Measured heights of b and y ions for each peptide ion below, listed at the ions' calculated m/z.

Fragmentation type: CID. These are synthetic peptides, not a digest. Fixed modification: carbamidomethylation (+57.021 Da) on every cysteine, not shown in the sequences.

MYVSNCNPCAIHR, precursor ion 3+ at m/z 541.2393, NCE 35
<peaks>
peak_mz = 295.111; I = 120; ann = b2
peak_mz = 377.195; I = 20; ann = y6^2+
peak_mz = 394.180; I = 50; ann = b3
peak_mz = 434.216; I = 20; ann = y7^2+
peak_mz = 481.212; I = 10; ann = b4
peak_mz = 496.299; I = 20; ann = y4
peak_mz = 514.232; I = 50; ann = y8^2+
peak_mz = 571.253; I = 50; ann = y9^2+
peak_mz = 614.769; I = 280; ann = y10^2+
peak_mz = 656.330; I = 20; ann = y5
peak_mz = 664.303; I = 999; ann = y11^2+
peak_mz = 745.835; I = 290; ann = y12^2+
peak_mz = 753.382; I = 20; ann = y6
</peaks>

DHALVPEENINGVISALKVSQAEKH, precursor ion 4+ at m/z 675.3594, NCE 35
<peaks>
peak_mz = 253.093; I = 20; ann = b2
peak_mz = 324.130; I = 20; ann = b3
peak_mz = 437.214; I = 70; ann = b4
peak_mz = 446.214; I = 20; ann = b8^2+
peak_mz = 470.609; I = 70; ann = y13^3+
peak_mz = 489.616; I = 10; ann = y14^3+
peak_mz = 503.235; I = 60; ann = b9^2+
peak_mz = 527.630; I = 30; ann = y15^3+
peak_mz = 536.283; I = 340; ann = b5
peak_mz = 555.817; I = 20; ann = y10^2+
peak_mz = 559.777; I = 130; ann = b10^2+
peak_mz = 565.325; I = 40; ann = y16^3+
peak_mz = 599.333; I = 60; ann = y11^2+
peak_mz = 603.339; I = 30; ann = y17^3+
peak_mz = 616.799; I = 20; ann = b11^2+
peak_mz = 645.310; I = 30; ann = b12^2+
peak_mz = 646.353; I = 50; ann = y18^3+
peak_mz = 655.875; I = 140; ann = y12^2+
peak_mz = 667.365; I = 80; ann = b19^3+
peak_mz = 694.844; I = 30; ann = b13^2+
peak_mz = 705.409; I = 40; ann = y13^2+
peak_mz = 721.718; I = 300; ann = y20^3+
peak_mz = 733.920; I = 280; ann = y14^2+
peak_mz = 751.386; I = 10; ann = b14^2+
peak_mz = 754.741; I = 70; ann = y21^3+
peak_mz = 762.378; I = 50; ann = b7
peak_mz = 790.941; I = 999; ann = y15^2+
peak_mz = 792.436; I = 320; ann = y22^3+
peak_mz = 816.115; I = 20; ann = y23^3+
peak_mz = 847.483; I = 150; ann = y16^2+
peak_mz = 848.454; I = 50; ann = b24^3+
peak_mz = 891.421; I = 50; ann = b8
peak_mz = 904.505; I = 180; ann = y17^2+
peak_mz = 969.026; I = 70; ann = y18^2+
peak_mz = 1005.464; I = 140; ann = b9
peak_mz = 1033.547; I = 10; ann = y19^2+
peak_mz = 1082.074; I = 20; ann = y20^2+
</peaks>

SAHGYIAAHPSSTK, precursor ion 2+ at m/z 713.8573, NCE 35
<peaks>
peak_mz = 248.160; I = 30; ann = y2
peak_mz = 296.135; I = 80; ann = b3
peak_mz = 335.193; I = 40; ann = y3
peak_mz = 353.157; I = 40; ann = b4
peak_mz = 422.225; I = 30; ann = y4
peak_mz = 516.220; I = 220; ann = b5
peak_mz = 519.277; I = 500; ann = y5
peak_mz = 566.293; I = 50; ann = y11^2+
peak_mz = 629.304; I = 270; ann = b6
peak_mz = 634.823; I = 999; ann = y12^2+
peak_mz = 640.805; I = 40; ann = b13^2+
peak_mz = 656.336; I = 240; ann = y6
peak_mz = 670.341; I = 30; ann = y13^2+
peak_mz = 700.341; I = 170; ann = b7
peak_mz = 727.373; I = 160; ann = y7
peak_mz = 771.378; I = 230; ann = b8
peak_mz = 798.410; I = 390; ann = y8
peak_mz = 908.437; I = 430; ann = b9
peak_mz = 911.495; I = 310; ann = y9
peak_mz = 1005.490; I = 10; ann = b10
peak_mz = 1074.558; I = 200; ann = y10
peak_mz = 1092.522; I = 40; ann = b11
peak_mz = 1131.579; I = 509; ann = y11
peak_mz = 1179.554; I = 10; ann = b12
</peaks>

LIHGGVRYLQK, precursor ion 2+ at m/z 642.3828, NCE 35
<peaks>
peak_mz = 227.175; I = 10; ann = b2
peak_mz = 239.642; I = 10; ann = b5^2+
peak_mz = 364.234; I = 100; ann = b3
peak_mz = 388.255; I = 10; ann = y3
peak_mz = 421.256; I = 20; ann = b4
peak_mz = 448.759; I = 30; ann = b8^2+
peak_mz = 478.277; I = 20; ann = b5
peak_mz = 505.301; I = 30; ann = b9^2+
peak_mz = 529.299; I = 999; ann = y9^2+
peak_mz = 551.319; I = 50; ann = y4
peak_mz = 569.330; I = 220; ann = b10^2+
peak_mz = 577.346; I = 50; ann = b6
peak_mz = 585.841; I = 80; ann = y10^2+
peak_mz = 707.420; I = 40; ann = y5
peak_mz = 733.447; I = 30; ann = b7
peak_mz = 806.488; I = 20; ann = y6
peak_mz = 863.510; I = 60; ann = y7
peak_mz = 896.510; I = 20; ann = b8
peak_mz = 920.531; I = 280; ann = y8
peak_mz = 1009.594; I = 90; ann = b9
peak_mz = 1057.590; I = 50; ann = y9
peak_mz = 1137.653; I = 80; ann = b10
</peaks>